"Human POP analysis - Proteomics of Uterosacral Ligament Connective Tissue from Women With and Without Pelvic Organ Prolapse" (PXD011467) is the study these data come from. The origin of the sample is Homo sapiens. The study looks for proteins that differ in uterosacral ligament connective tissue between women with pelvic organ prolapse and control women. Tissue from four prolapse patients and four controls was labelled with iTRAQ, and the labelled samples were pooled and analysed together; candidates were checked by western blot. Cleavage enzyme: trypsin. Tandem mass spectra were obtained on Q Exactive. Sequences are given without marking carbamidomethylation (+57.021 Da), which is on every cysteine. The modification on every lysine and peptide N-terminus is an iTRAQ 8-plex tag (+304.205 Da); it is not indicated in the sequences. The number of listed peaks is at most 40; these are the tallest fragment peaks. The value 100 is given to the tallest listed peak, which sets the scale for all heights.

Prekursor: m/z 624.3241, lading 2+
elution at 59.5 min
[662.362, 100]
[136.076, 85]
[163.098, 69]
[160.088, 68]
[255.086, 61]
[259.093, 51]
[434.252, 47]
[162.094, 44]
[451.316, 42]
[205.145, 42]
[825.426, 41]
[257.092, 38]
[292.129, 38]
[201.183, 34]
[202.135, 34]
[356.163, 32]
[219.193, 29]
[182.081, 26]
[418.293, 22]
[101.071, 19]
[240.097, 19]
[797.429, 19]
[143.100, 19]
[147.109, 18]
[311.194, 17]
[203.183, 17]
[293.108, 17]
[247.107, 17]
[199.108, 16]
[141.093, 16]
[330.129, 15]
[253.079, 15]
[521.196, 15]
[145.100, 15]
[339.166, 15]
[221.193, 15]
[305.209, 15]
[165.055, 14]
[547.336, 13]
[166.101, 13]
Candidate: EIDYIQY, probability 0.95
PTMs: only the fixed ones | Formula: C51[13C]7H86N11[15N]O18 | Calculated mass: 1246.6388 Da | Precursor mass error: -4.1 ppm | Cleavages seen: 5 of 6 | Protein: Olfactomedin-like protein 1 (OLFML1, Q6UWY5) | Order taken from the database: I5-Q6
Peak labels: 662.362 b3; 136.076 Imm-Y; 434.252 b1; 825.426 b4; 292.129 y2-H2O; 182.081 y1; 101.071 Imm-Q; 797.429 a4; 293.108 y2-NH3; 305.209 intact tag; 547.336 b2